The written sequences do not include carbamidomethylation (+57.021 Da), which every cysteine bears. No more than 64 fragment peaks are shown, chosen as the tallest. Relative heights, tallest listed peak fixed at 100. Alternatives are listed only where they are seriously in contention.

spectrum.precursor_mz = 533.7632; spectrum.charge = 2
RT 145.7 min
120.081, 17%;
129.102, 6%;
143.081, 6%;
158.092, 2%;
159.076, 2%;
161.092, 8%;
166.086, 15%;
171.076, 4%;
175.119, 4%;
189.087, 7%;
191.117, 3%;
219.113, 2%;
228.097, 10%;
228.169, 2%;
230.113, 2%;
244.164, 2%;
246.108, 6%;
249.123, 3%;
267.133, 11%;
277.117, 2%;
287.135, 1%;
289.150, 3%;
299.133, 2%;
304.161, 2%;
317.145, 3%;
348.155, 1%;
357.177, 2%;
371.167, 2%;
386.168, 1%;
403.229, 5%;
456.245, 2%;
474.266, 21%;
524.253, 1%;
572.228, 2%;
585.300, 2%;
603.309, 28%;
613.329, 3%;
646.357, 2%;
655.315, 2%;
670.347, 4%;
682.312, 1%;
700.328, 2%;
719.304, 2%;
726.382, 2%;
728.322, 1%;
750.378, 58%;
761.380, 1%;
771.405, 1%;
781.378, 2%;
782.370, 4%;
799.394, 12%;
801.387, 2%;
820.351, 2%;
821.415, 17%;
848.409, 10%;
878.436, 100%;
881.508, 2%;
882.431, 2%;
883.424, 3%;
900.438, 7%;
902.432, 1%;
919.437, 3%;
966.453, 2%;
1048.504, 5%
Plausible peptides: {"STGAFEAVER": "99%"}
Molecular formula: C45H71N13O17 | Monoisotopic mass: 1065.5091 Da | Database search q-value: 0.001 | Protein's organism: Schaalia odontolytica | Observed mass: 1065.512 Da | Cleavage: one end was not made by the enzyme | Residues the ladder does not order: S1-T2
Peak annotations:
120.081, 17% <immonium F>;
129.102, 6% <?>;
143.081, 6% <?>;
158.092, 2% <y1-NH3+>;
159.076, 2% <int(TG)>;
161.092, 8% <a2+>;
166.086, 15% <?>;
171.076, 4% <b2-H2O+>;
175.119, 4% <y1+>;
189.087, 7% <b2+>;
191.117, 3% <int(AF-CO)>;
219.113, 2% <int(AF)>;
228.097, 10% <b3-H2O+>;
228.169, 2% <?>;
230.113, 2% <int(TGA)>;
244.164, 2% <?>;
246.108, 6% <b3+>;
249.123, 3% <int(FE-CO)>;
267.133, 11% <?>;
277.117, 2% <int(FE)>;
287.135, 1% <y2-NH3+>;
289.150, 3% <a4+>;
299.133, 2% <b4-H2O+>;
304.161, 2% <y2+>;
317.145, 3% <b4+>;
348.155, 1% <int(AFE)>;
357.177, 2% <?>;
371.167, 2% <?>;
386.168, 1% <?>;
403.229, 5% <y3+>;
456.245, 2% <?>;
474.266, 21% <y4+>;
524.253, 1% <?>;
572.228, 2% <?>;
585.300, 2% <y5-H2O+>;
603.309, 28% <y5+>;
613.329, 3% <?>;
646.357, 2% <?>;
655.315, 2% <?>;
670.347, 4% <?>;
682.312, 1% <?>;
700.328, 2% <?>;
719.304, 2% <?>;
726.382, 2% <?>;
728.322, 1% <?>;
750.378, 58% <y6+>;
761.380, 1% <?>;
771.405, 1% <?>;
781.378, 2% <?>;
782.370, 4% <?>;
799.394, 12% <?>;
801.387, 2% <?>;
820.351, 2% <?>;
821.415, 17% <y7+>;
848.409, 10% <?>;
878.436, 100% <y8+>;
881.508, 2% <?>;
882.431, 2% <?>;
883.424, 3% <?>;
900.438, 7% <?>;
902.432, 1% <?>;
919.437, 3% <?>;
966.453, 2% <?>;
1048.504, 5% <?>

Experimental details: Sample from Schaalia odontolytica. The study asks how association with the ultrasmall epibiont Saccharibacteria (TM7) changes its host bacterium Schaalia odontolytica XH001 and its ability to induce periodontal inflammation. Cell wall proteomes of XH001 cultures with and without the TM7 epibiont (5 biological replicates each) were compared by nanoLC-MS/MS. Sample conditions: material: cell wall; medium: brain heart infusion (BHI) broth; time: 24 h growth; extract: mutanolysin-released cell wall proteins. Peptides were generated by digestion with trypsin. Spectra from Orbitrap Fusion.